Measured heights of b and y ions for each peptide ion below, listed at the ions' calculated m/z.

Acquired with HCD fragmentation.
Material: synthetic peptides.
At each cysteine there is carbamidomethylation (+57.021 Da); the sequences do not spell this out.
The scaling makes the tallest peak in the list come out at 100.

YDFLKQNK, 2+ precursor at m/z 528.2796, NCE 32
147.113 20 y1
261.156 27 y2
279.098 100 b2
315.700 7 y5^2+
389.235 76 y6^2+
426.166 42 b3
446.748 62 y7^2+
455.227 7 b7^2+
517.309 89 y4
630.393 62 y5
777.462 89 y6
892.489 60 y7

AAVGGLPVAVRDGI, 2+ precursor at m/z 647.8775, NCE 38
143.081 8 b2
242.150 3 b3
299.171 9 b4
356.193 5 b5
413.743 6 y8^2+
460.251 5 y4
469.277 2 b6
559.320 4 y5
630.357 13 y6
729.425 6 y7
826.478 100 y8
939.562 3 y9
996.584 7 y10
1053.605 22 y11
1152.674 2 y12

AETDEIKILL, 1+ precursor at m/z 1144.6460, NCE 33
201.087 18 b2
245.186 4 y2
302.135 13 b3
417.162 32 b4
486.365 22 y4
546.204 100 b5
599.449 4 y5
659.288 48 b6
787.383 12 b7
900.467 77 b8
1013.551 23 b9

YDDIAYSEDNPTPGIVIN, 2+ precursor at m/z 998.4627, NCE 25
133.061 5 y1
246.145 27 y2
279.098 4 b2
345.213 14 y3
394.124 37 b3
507.209 16 b4
578.246 32 b5
612.372 100 y6
741.309 41 b6
810.472 20 y8
828.341 11 b7
924.515 8 y9
957.384 7 b8
1072.411 13 b9
1186.453 21 b10
1255.616 13 y12
1384.554 40 b12
1418.680 6 y13
1538.628 8 b14
1651.712 12 b15
1750.781 10 b16

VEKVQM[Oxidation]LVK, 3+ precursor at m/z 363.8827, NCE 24
147.113 16 y1
229.118 7 b2
246.181 5 y2
357.213 4 b3
359.265 3 y3
366.191 3 b6^2+
431.265 45 y7^2+
495.786 100 y8^2+
506.301 5 y4
634.359 11 y5
731.376 2 b6
733.428 17 y6
844.460 4 b7

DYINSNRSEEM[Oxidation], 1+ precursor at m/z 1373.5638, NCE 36
166.053 5 y1
279.098 39 b2
392.182 24 b3
506.225 20 b4
511.170 10 y4
593.257 17 b5
667.272 5 y5
863.401 68 b7
868.346 7 y7
950.433 17 b8
1079.475 73 b9
1208.518 100 b10
1258.537 51 y10

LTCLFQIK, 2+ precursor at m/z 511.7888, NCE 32
147.113 19 y1
215.139 38 b2
260.197 25 y2
375.170 17 b3
388.255 21 y3
404.723 19 y6^2+
455.247 11 y7^2+
488.254 2 b4
535.324 72 y4
635.322 2 b5
648.408 58 y5
763.381 4 b6
808.439 100 y6
909.486 48 y7

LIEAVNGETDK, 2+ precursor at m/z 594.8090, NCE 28
147.113 2 y1
227.175 34 b2
262.140 2 y2
356.218 8 b3
363.187 4 y3
427.255 6 b4
481.725 2 y9^2+
538.267 5 y10^2+
549.251 8 y5
663.294 25 y6
762.363 20 y7
833.400 30 y8
962.443 100 y9
1075.527 6 y10

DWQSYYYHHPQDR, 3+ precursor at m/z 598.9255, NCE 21
175.119 5 y1
258.132 2 y4^2+
302.114 34 b2
326.662 1 y5^2+
395.191 2 y6^2+
430.172 9 b3
476.723 6 y7^2+
515.257 7 y4
517.204 4 b4
558.255 15 y8^2+
639.786 21 y9^2+
652.316 3 y5
683.302 100 y10^2+
747.331 88 y11^2+
789.375 1 y6
810.829 2 b12^2+

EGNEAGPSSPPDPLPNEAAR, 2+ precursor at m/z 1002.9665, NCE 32
175.119 8 y1
187.071 2 b2
246.156 5 y2
301.114 7 b3
317.193 8 y3
430.157 6 b4
446.236 3 y4
501.194 9 b5
540.278 1 y10^2+
558.215 7 b6
560.279 2 y5
588.804 52 y11^2+
632.320 3 y12^2+
657.331 55 y6
742.300 3 b8
752.873 9 y15^2+
770.416 2 y7
788.392 2 y16^2+
829.332 12 b9
867.468 100 y8
926.385 2 b10
982.495 6 y9
1079.548 16 y10
1138.465 2 b12
1176.601 93 y11
1263.633 13 y12
1348.602 2 b14
1350.665 3 y13
1447.718 14 y14
1504.739 11 y15
1575.776 2 y16

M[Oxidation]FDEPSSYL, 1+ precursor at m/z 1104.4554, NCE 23
295.111 4 b2
410.138 4 b3
539.181 23 b4
566.282 100 y5
636.233 4 b5
695.325 8 y6
723.265 10 b6
810.297 18 b7
973.361 48 b8